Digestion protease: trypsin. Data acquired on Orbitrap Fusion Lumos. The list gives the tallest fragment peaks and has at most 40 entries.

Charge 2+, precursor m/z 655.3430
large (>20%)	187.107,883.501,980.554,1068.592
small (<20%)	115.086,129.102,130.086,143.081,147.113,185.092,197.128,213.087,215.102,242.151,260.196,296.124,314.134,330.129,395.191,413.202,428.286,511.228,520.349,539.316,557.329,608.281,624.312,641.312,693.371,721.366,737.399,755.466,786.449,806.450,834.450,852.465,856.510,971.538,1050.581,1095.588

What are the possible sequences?
* DVDPPEHFILK, 99%

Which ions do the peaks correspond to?
y1 147.113
y2 260.196
y4 520.349
y6 786.449
y7 883.501
y8 980.554
y9 1095.588
b2 215.102
b3 330.129
y1-H2O 129.102
y1-NH3 130.086
a2 187.107
internal-DP-CO 185.092
internal-DP 213.087
internal-PEHF 511.228
internal-PPEHF 608.281
internal-PEHFI 624.312
internal-PPEHFI 721.366
internal-PEHFIL 737.399

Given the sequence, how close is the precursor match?
The m/z should be 655.3430 in theory, so the error is 0.0 ppm.

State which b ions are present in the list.
b2 and b3.

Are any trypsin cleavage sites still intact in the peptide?
Missed sites: 0.

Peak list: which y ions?
y1, y2, y4, y6, y7, y8 and y9.